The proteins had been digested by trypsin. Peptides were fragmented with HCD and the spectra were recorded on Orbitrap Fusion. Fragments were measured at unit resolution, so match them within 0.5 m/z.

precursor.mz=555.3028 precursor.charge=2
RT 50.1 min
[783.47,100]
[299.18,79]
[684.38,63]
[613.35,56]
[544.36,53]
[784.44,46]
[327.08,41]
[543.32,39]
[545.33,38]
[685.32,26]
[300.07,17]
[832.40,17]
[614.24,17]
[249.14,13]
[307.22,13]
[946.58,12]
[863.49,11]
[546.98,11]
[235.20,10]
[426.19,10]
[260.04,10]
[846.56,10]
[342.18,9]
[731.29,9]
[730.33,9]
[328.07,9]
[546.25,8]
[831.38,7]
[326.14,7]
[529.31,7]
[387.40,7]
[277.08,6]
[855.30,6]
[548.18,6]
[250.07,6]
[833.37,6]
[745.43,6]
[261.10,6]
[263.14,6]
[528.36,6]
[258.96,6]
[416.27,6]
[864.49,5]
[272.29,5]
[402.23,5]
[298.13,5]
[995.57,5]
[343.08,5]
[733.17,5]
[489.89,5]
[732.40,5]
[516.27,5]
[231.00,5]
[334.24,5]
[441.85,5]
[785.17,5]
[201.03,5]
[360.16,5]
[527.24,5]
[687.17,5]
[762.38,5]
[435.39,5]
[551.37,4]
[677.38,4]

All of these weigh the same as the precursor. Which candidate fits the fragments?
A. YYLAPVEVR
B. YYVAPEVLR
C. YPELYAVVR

YYVAPEVLR, choice B. b and y ions matched to peaks: 4 for A, 11 for B and 2 for C.

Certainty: 99%
Peak annotations: 299.18 = a2 | 307.22 = y5^2 | 327.08 = b2 | 387.40 = y3 | 426.19 = b3 | 516.27 = y4 | 613.35 = y5 | 614.24 = y5 isotope | 684.38 = y6 | 685.32 = y6 isotope | 783.47 = y7 | 784.44 = y7 isotope | 946.58 = y8